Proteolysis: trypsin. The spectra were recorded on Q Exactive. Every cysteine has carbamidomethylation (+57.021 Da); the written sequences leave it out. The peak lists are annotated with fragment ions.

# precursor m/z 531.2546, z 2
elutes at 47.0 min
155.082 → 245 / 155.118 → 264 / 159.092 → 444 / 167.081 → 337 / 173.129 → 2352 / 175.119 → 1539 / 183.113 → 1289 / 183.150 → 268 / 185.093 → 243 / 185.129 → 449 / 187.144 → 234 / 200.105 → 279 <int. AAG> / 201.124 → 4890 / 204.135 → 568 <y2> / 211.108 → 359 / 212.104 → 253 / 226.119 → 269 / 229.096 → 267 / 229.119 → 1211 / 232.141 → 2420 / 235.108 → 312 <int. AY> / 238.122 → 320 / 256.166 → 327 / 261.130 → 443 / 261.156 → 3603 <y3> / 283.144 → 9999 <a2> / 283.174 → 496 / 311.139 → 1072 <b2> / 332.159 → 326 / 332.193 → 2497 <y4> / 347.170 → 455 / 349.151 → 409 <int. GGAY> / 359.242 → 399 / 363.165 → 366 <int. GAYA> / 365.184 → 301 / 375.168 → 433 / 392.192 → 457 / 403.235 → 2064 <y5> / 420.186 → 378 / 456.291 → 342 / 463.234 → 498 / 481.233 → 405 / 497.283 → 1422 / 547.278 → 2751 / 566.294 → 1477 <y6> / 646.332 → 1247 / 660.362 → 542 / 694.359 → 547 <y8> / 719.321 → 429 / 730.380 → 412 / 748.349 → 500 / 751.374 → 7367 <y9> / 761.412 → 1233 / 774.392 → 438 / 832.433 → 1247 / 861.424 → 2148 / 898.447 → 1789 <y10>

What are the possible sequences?
1. YFGGAYAAGGK	99%

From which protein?
Amino acid transporter transmembrane domain-containing protein (THAPSDRAFT_20889, B8BRA6, Thalassiosira pseudonana), residues 254 to 264.

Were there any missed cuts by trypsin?
Zero.